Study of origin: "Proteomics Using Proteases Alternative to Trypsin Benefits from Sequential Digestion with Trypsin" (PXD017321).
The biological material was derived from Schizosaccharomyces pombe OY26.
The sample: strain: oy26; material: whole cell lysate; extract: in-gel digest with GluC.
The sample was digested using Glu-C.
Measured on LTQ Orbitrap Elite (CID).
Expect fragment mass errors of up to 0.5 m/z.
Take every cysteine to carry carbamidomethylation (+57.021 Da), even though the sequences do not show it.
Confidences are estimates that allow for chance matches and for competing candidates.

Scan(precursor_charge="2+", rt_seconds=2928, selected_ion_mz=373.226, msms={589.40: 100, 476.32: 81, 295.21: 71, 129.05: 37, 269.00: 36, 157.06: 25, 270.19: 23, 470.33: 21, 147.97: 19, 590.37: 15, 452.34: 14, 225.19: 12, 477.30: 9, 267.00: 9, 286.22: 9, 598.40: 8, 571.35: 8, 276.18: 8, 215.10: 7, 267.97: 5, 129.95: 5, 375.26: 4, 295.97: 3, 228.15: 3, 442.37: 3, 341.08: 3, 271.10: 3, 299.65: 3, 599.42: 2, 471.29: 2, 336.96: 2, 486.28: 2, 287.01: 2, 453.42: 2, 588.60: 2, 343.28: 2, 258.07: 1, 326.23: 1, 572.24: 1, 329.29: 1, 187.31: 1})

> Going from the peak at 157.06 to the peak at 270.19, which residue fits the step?
Between the peaks lies a gap of 113.13, matching leucine or isoleucine (L/I), for which the residue mass is 113.08.

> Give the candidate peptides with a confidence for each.
GVITVKE
Confidence: confident, 99%

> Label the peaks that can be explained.
y1 = 147.97, y2 = 276.18, y3 = 375.26, y4 = 476.32, y5 = 589.40, y5^2+ = 295.21, b2 = 157.06, b3 = 270.19, b5 = 470.33, b6 = 598.40, y5-H2O = 571.35, y5-H2O^2+ = 286.22, b5-H2O = 452.34, a2 = 129.05, a5 = 442.37, b5-H2O isotope = 453.42, b5 isotope = 471.29, y4 isotope = 477.30, y5-H2O isotope = 572.24, y5 isotope = 590.37, b6 isotope = 599.42

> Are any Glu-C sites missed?
None were missed.

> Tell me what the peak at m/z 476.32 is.
At m/z 476.32: y4, corresponding to the last 4 residues (TVKE), charge 1+.